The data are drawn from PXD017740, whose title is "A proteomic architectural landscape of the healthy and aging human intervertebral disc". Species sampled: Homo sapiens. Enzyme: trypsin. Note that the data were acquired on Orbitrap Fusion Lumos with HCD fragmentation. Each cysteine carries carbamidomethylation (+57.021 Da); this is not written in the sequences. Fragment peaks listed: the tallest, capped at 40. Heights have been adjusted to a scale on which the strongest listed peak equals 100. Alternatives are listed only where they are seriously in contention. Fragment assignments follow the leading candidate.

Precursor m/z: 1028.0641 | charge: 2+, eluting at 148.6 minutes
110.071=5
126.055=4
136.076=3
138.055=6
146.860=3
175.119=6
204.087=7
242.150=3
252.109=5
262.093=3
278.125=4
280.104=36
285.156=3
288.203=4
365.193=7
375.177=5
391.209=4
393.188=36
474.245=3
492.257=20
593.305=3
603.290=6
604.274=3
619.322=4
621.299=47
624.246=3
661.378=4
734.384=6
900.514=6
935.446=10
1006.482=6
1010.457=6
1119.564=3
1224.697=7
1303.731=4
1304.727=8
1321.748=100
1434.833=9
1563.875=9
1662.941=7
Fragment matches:
175.119 → y1
288.203 → y2
900.514 → y8
1224.697 → y11
1321.748 → y12
661.378 → y12++
1434.833 → y13
1563.875 → y14
1662.941 → y15
280.104 → b2
393.188 → b3
492.257 → b4
621.299 → b5
734.384 → b6
1303.731 → y12-H2O
1304.727 → y12-NH3
262.093 → b2-H2O
375.177 → b3-H2O
474.245 → b4-H2O
603.290 → b5-H2O
604.274 → b5-NH3
252.109 → a2
365.193 → a3
593.305 → a5
110.071 → Imm-H
Sequence: [Formyl]-NHLVEIPPNLPSSLVELR
Probability: 85%
Mods: formylation on the N-terminus
Calculated mass: 2054.1160 Da
Species: Homo sapiens
Residues the ladder does not order: N1-H2, P8-L10, P11-E16